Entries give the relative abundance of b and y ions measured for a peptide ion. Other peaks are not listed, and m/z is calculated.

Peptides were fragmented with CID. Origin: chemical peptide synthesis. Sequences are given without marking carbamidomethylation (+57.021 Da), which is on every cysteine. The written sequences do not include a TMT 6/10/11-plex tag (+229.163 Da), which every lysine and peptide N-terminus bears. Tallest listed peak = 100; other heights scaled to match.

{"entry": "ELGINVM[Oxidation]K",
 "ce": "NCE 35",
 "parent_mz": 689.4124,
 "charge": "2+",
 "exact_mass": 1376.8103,
 "moz": [359.213, 642.402, 472.297, 529.318, 736.422, 756.445, 855.514, 906.528, 1019.612],
 "I": [100, 100, 50, 50, 50, 50, 50, 50, 50],
 "ion": ["b1", "b4", "b2", "b3", "y4", "b5", "b6", "y6", "y7"]}

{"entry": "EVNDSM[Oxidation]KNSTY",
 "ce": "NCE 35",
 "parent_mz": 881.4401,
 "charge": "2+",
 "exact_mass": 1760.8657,
 "moz": [687.351, 841.462, 1075.529, 696.863, 790.903, 740.379, 359.213, 458.281, 572.324, 1304.599, 639.842, 1403.667, 774.383, 1190.556, 988.497, 702.337, 921.419],
 "I": [100, 89, 54, 20, 20, 14, 12, 11, 9, 9, 8, 8, 6, 5, 3, 2, 2],
 "ion": ["b4", "y5", "y7", "b8²⁺", "b10²⁺", "b9²⁺", "b1", "b2", "b3", "y9", "b7²⁺", "y10", "b5", "y8", "y6", "y10²⁺", "b6"]}

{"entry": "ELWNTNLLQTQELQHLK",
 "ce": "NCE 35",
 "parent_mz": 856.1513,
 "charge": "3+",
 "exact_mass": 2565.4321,
 "moz": [626.419, 489.360, 376.276, 1213.678, 1100.594, 1039.547, 1096.089, 987.510, 754.477, 1341.736, 867.561, 996.604, 1225.710, 658.376, 472.297, 772.419, 359.213, 1048.078, 1104.621, 613.359, 733.930, 873.467, 313.713, 1124.662, 955.039, 1442.784, 898.017, 1353.769, 377.742, 790.472, 434.284, 498.806, 677.388, 1699.885, 1941.028, 1812.969, 1466.853, 1570.843, 562.835],
 "I": [100, 76, 69, 68, 63, 55, 52, 45, 37, 33, 29, 28, 28, 25, 24, 23, 19, 17, 17, 16, 15, 15, 14, 14, 10, 10, 9, 9, 8, 8, 7, 7, 7, 7, 7, 6, 5, 4, 1],
 "ion": ["y3", "y2", "y1", "b8", "b7", "b15²⁺", "b16²⁺", "b6", "y4", "b9", "y5", "y6", "y8", "b3", "b2", "b4", "b1", "y15²⁺", "y16²⁺", "y8²⁺", "y10²⁺", "b5", "y3²⁺", "y7", "y14²⁺", "b10", "y13²⁺", "y9", "y4²⁺", "y11²⁺", "y5²⁺", "y6²⁺", "y9²⁺", "b12", "b14", "b13", "y10", "b11", "y7²⁺"]}

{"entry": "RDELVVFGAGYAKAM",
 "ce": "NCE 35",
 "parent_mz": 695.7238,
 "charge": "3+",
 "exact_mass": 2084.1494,
 "moz": [637.359, 608.848, 622.339, 573.329, 649.390, 718.890, 754.409, 869.475, 544.819, 471.285, 578.353, 812.454, 941.562, 997.534, 421.750, 435.241, 630.341, 842.493, 933.038, 940.512, 1144.602, 501.298, 671.873, 1145.652, 315.674, 572.805, 1088.630, 251.153, 372.216, 406.731, 499.271, 743.425, 792.937, 968.556, 1216.689, 1273.710, 386.271, 470.760, 1243.671],
 "I": [100, 87, 81, 71, 71, 71, 61, 61, 55, 42, 42, 32, 32, 29, 23, 23, 23, 19, 19, 19, 16, 13, 13, 13, 10, 10, 10, 6, 6, 6, 6, 6, 6, 6, 6, 6, 3, 3, 3],
 "ion": ["b10²⁺", "b9²⁺", "y10²⁺", "b8²⁺", "y4", "b11²⁺", "b12²⁺", "y6", "b7²⁺", "b6²⁺", "y3", "y5", "b6", "y8", "b5²⁺", "y6²⁺", "b3", "b5", "b13²⁺", "y7", "y9", "b2", "y11²⁺", "b8", "b3²⁺", "y9²⁺", "b7", "b2²⁺", "b4²⁺", "y5²⁺", "y8²⁺", "b4", "y13²⁺", "b14²⁺", "b9", "b10", "b1", "y7²⁺", "y10"]}

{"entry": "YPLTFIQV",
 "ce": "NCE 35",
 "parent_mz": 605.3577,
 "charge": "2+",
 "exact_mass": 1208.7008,
 "moz": [964.570, 851.486, 246.145, 704.418, 490.286, 359.229, 393.234, 506.297, 817.482],
 "I": [100, 82, 29, 18, 15, 12, 12, 12, 6],
 "ion": ["b6", "b5", "y2", "b4", "b2", "y3", "b1", "y4", "y7"]}

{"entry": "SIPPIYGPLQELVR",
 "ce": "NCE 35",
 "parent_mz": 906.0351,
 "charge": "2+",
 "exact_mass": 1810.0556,
 "moz": [1381.784, 691.396, 430.286, 317.202, 1074.594, 1284.731, 911.531, 737.476, 854.509, 1494.868, 642.869, 957.561, 1187.678, 1424.799, 1636.951, 387.271, 527.339, 644.373, 1167.698],
 "I": [100, 46, 28, 16, 15, 13, 8, 6, 6, 5, 3, 3, 3, 2, 2, 1, 1, 1, 1],
 "ion": ["y12", "y12²⁺", "b2", "b1", "y9", "y11", "y8", "b5", "y7", "y13", "y11²⁺", "b7", "y10", "b11", "b13", "y3", "b3", "y5", "b9"]}

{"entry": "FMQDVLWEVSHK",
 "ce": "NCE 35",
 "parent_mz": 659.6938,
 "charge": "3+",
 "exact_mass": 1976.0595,
 "moz": [376.276, 600.367, 963.517, 513.335, 850.433, 699.435, 508.279, 613.858, 751.365, 828.478, 636.338, 300.687, 801.403, 800.921, 377.239, 564.324, 1149.596, 350.221, 257.171, 1278.639, 1014.557, 414.742, 671.372, 735.401, 1464.740, 1377.707, 1127.641],
 "I": [100, 100, 93, 77, 45, 38, 34, 32, 31, 27, 22, 20, 20, 19, 16, 16, 15, 14, 13, 13, 11, 9, 9, 7, 7, 6, 1],
 "ion": ["y1", "y3", "b6", "y2", "b5", "y4", "b2", "y8²⁺", "b4", "y5", "b3", "y3²⁺", "b11²⁺", "y11²⁺", "b1", "y7²⁺", "b7", "y4²⁺", "y2²⁺", "b8", "y6", "y5²⁺", "y9²⁺", "y10²⁺", "b10", "b9", "y7"]}

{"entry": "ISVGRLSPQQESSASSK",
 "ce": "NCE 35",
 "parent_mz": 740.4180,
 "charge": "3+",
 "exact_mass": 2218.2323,
 "moz": [708.409, 795.441, 712.907, 550.340, 939.000, 621.377, 835.457, 799.939, 639.330, 648.385, 924.484, 845.950, 463.308, 376.276, 584.356, 878.973, 343.254, 922.489, 942.593, 1052.542, 430.286, 895.484, 371.742, 756.423, 1277.653, 529.355, 586.376, 471.800, 590.804, 682.846, 1180.601, 311.192, 354.708, 428.284, 1167.705, 1295.763, 1424.806, 1477.770, 398.224, 462.745, 520.327, 855.561, 1364.686, 1511.838],
 "I": [100, 34, 33, 30, 28, 27, 23, 22, 19, 18, 17, 16, 15, 13, 12, 12, 11, 9, 8, 8, 7, 7, 6, 6, 6, 5, 5, 4, 4, 3, 3, 2, 2, 2, 2, 2, 2, 2, 1, 1, 1, 1, 1, 1],
 "ion": ["y5", "y6", "b11²⁺", "y3", "y16²⁺", "y4", "b14²⁺", "b13²⁺", "y10²⁺", "b10²⁺", "y7", "y14²⁺", "y2", "y1", "b9²⁺", "b15²⁺", "b1", "b16²⁺", "b7", "y8", "b2", "y15²⁺", "b5²⁺", "b12²⁺", "y10", "b3", "b4", "b7²⁺", "y9²⁺", "y11²⁺", "y9", "y4²⁺", "y5²⁺", "b6²⁺", "b9", "b10", "b11", "y12", "y6²⁺", "y7²⁺", "b8²⁺", "b6", "y11", "b12"]}

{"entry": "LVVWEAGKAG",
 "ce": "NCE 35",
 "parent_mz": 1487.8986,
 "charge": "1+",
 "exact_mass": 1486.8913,
 "moz": [1341.829, 1412.867, 856.513, 947.515, 1046.583, 927.550, 632.393, 541.391, 1145.652, 984.572, 561.356, 727.470, 761.435, 442.323, 504.334],
 "I": [100, 69, 22, 20, 15, 14, 13, 10, 10, 8, 7, 7, 6, 4, 2],
 "ion": ["b8", "b9", "b5", "y7", "y8", "b6", "y5", "b3", "y9", "b7", "y4", "b4", "y6", "b2", "y3"]}

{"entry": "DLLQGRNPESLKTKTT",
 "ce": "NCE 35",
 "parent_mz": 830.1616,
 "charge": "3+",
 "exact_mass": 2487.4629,
 "moz": [756.445, 1072.644, 626.846, 905.533, 345.197, 618.900, 679.419, 571.365, 731.948, 788.969, 895.530, 699.424, 456.777, 513.798, 959.560, 1016.102, 1149.761, 1236.793, 1134.686, 1252.685, 458.281, 912.546, 1462.888, 1036.677, 578.371, 670.362, 726.904, 1026.589, 518.842, 575.384, 867.020, 956.057, 1339.717, 1576.931, 683.421, 1452.801],
 "I": [100, 82, 38, 35, 32, 29, 29, 26, 26, 26, 26, 24, 21, 21, 21, 21, 21, 21, 18, 18, 15, 15, 15, 12, 9, 9, 9, 9, 6, 6, 6, 6, 6, 6, 3, 3],
 "ion": ["b5", "y15²⁺", "b9²⁺", "b12²⁺", "b1", "y7²⁺", "y4", "b3", "y9²⁺", "y10²⁺", "y12²⁺", "b4", "b6²⁺", "b7²⁺", "y13²⁺", "y14²⁺", "y6", "y7", "b14²⁺", "b9", "b2", "b6", "y9", "y5", "y3", "b10²⁺", "b11²⁺", "b7", "y5²⁺", "y6²⁺", "y11²⁺", "b13²⁺", "b10", "y10", "y8²⁺", "b11"]}